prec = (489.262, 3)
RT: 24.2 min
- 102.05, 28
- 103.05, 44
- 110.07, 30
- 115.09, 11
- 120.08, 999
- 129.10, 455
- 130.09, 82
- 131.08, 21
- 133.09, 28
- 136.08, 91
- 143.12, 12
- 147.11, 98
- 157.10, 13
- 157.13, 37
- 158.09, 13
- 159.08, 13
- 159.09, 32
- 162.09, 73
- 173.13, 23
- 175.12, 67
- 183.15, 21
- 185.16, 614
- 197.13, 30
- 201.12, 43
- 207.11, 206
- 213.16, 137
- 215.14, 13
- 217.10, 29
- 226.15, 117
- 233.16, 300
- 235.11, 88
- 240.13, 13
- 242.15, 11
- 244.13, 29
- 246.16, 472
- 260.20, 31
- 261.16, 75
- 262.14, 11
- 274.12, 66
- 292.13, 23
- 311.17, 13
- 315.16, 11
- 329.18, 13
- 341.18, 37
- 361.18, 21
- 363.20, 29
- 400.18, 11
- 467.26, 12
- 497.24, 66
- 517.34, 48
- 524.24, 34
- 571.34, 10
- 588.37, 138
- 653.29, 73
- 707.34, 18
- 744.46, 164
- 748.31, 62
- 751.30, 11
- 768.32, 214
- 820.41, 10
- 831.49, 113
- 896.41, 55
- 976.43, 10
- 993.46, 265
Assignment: VIFIPKDEYDAR
Match confidence: firm, 99%
Share of listed intensity explained: 63%
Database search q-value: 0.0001
Marked peaks: immonium E 102.05, immonium F 120.08, immonium Y 136.08, y1-NH3+ 158.09, y1+ 175.12, a2+ 185.16, b2+ 213.16, internal PK 226.15, internal IF-CO 233.16, internal KD 244.13, y2+ 246.16, internal IF 261.16, internal PKD 341.18, y3+ 361.18, y8++ 497.24, y4+ 524.24, y5+ 653.29, internal PKDEYD 748.31, y6+ 768.32, y7+ 896.41, y8+ 993.46

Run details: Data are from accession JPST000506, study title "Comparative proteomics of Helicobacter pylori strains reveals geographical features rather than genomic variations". Experimental condition: organism: Helicobacter pylori. Peptides were generated by digestion with trypsin.